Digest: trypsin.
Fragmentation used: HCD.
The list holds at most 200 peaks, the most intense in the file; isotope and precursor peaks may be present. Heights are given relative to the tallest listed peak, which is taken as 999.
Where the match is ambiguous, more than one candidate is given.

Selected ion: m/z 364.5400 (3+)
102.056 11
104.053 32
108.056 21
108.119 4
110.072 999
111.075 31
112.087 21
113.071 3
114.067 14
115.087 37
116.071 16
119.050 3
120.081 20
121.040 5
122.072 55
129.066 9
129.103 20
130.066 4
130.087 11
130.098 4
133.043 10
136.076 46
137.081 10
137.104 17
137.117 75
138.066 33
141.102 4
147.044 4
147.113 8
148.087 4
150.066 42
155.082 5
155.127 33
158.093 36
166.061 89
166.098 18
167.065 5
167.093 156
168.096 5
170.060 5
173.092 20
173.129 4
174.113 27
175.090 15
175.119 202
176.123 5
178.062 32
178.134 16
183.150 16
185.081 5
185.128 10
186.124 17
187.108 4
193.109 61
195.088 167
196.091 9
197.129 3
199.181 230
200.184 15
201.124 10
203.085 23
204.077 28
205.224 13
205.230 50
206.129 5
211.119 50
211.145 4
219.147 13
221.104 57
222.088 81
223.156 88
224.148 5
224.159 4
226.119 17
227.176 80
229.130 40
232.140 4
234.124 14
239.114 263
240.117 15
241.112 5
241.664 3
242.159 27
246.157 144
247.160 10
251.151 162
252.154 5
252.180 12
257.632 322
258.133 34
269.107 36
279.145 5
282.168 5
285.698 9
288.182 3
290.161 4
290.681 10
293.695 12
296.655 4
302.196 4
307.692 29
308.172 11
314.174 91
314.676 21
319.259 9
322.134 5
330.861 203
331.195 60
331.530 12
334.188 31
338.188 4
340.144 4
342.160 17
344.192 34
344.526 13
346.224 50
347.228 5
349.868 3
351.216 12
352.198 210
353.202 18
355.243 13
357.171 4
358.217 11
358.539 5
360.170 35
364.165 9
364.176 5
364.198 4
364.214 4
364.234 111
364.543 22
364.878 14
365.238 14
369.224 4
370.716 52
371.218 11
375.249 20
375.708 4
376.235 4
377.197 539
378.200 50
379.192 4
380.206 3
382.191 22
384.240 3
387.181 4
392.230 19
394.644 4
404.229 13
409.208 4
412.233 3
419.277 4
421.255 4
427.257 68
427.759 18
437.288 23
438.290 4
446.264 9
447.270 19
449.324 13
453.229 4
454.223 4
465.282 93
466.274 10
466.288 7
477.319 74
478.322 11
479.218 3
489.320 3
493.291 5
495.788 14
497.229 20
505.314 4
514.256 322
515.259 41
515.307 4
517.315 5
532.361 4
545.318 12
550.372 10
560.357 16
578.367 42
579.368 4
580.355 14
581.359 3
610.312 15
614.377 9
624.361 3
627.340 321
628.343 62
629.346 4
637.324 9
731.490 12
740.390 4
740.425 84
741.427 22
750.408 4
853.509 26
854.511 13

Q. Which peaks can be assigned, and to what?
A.
110.072 imm. H
377.197 y3
257.632 y4++
514.256 y4
627.340 y5
239.114 b2
199.181 int(LI-CO)
352.198 b3
330.861 y8+++
175.119 y1
251.151 int(HL)
246.157 y2
364.234 int(HLI)
465.282 b4
314.174 y5++
223.156 int(HL-CO)
740.425 y6
227.176 int(LI)
477.319 int(HLIL)
427.257 y7++
628.343 y5 M+1
331.195 y8+++ M+1
221.104 b2-H2O
370.716 y6++
211.119 a2
378.200 y3 M+1
578.367 b5
515.259 y4 M+1
229.130 y2-NH3
158.093 y1-NH3
269.107 int(HM)
360.170 y3-NH3
258.133 y4++ M+1
104.053 imm. M
334.188 b3-H2O
111.075 imm. H M+1
853.509 y7
437.288 a4
203.085 int(MA)
364.543 p+++
741.427 y6 M+1
382.191 int(LHM)
112.087 imm. R-NH3
314.676 y5++ M+1
497.229 y4-NH3
447.270 b4-H2O
427.759 y7++ M+1
353.202 b3 M+1
560.357 b5-H2O
610.312 y5-NH3
175.090 int(MA-CO)
240.117 b2 M+1
200.184 int(LI-CO) M+1
364.878 p+++ M+1
495.788 y8++
365.238 int(HLI) M+1
854.511 y7 M+1
331.530 y8+++ M+2
358.217 b6++
478.322 int(HLIL) M+1
371.218 y6++ M+1
550.372 a5
247.160 y2 M+1
466.288 b4 M+1
241.112 int(HM-CO)
358.539 p-H2O+++
252.154 int(HL) M+1
176.123 y1 M+1
453.229 int(LHMA)
629.346 y5 M+2
224.159 int(HL-CO) M+1
579.368 b5 M+1
438.290 a4 M+1
340.144 int(HMA)

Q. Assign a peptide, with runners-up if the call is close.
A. THLILHMAR
Match confidence: 0.90